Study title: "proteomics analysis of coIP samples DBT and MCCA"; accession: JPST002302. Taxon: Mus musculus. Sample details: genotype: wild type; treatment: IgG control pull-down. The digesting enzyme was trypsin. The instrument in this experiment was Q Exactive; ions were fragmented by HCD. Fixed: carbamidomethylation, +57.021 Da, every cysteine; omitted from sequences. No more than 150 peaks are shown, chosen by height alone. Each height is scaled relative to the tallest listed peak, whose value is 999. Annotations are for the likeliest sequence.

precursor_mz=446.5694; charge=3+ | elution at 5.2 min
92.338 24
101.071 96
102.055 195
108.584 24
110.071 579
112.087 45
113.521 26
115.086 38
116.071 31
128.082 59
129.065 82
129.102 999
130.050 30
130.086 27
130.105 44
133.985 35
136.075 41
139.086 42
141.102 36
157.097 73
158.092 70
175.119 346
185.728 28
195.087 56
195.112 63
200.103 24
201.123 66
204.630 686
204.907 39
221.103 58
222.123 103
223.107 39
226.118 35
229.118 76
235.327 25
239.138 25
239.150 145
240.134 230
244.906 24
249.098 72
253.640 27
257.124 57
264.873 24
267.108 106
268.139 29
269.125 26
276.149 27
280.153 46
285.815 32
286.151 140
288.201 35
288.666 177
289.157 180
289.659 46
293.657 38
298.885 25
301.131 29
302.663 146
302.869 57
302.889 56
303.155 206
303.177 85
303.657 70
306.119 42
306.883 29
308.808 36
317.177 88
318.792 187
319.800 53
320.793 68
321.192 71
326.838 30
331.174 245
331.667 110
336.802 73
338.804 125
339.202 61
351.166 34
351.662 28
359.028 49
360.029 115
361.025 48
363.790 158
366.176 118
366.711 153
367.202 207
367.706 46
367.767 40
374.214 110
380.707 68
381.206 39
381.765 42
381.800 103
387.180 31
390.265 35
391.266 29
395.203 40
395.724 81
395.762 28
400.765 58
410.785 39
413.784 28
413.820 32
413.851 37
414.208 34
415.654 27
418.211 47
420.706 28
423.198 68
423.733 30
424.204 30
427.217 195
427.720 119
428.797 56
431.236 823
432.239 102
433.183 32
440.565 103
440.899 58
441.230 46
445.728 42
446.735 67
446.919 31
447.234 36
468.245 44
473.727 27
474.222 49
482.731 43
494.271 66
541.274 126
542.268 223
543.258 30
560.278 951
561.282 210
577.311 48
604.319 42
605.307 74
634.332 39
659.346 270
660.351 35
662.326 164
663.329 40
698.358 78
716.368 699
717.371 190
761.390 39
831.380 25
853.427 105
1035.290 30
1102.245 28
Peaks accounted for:
ion	m/z
y1	175.119
y2	303.177
y3	374.214
y4	431.236
y5	560.278
y6	659.346
y7	716.368
y8	853.427
y8++	427.217
y10++	541.274
y1-NH3	158.092
y2-NH3	286.151
y4-NH3	414.208
y5-H2O	542.268
y7-H2O	698.358
y8-H2O++	418.211
y9-H2O++	482.731
b2-H2O	239.150
b2-NH3	240.134
b3-NH3	339.202
b4-NH3	468.245
b5-H2O	604.319
b5-NH3	605.307
b5-H2O++	302.663
b5-NH3++	303.155
b6-NH3	662.326
b6-H2O++	331.174
b6-NH3++	331.667
b7-NH3	761.390
b7-H2O++	380.707
a1	101.071
parent-H2O+++	440.565
internal GA	129.065
internal GV-CO	129.102
internal GV	157.097
internal HG	195.087
internal AQ	200.103
internal VE-CO	201.123
internal VE	229.118
internal EH-H2O	249.098
internal GAQ	257.124
internal EH	267.108
internal VEH	366.176
internal VEHG	423.198
internal KVEH	494.271
imm(E)	102.055
imm(H)	110.071
imm(R-NH3)	112.087
internal GV-CO isotope	130.105
b5-NH3++ isotope	303.657
b7-H2O++ isotope	381.206
internal VEHG isotope	424.204
y8++ isotope	427.720
y4 isotope	432.239
parent-H2O+++ isotope	440.899
parent-H2O+++ 2nd isotope	441.230
y5 isotope	561.282
y6 isotope	660.351
b6-NH3 isotope	663.329
y7 isotope	717.371
What it could be:
  QKVEHGVEGAQR: 99%
Modified residues: none | Matched intensity: 65% | Bond coverage: 9 of 11 | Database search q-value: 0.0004 | From protein: Junctophilin-2 (Jph2, Q9ET78) | Location: 358-369 | Organism: Mus musculus | Neutral mass: 1336.686 Da | Stretches of unproven order: Q1-K2, V3-E4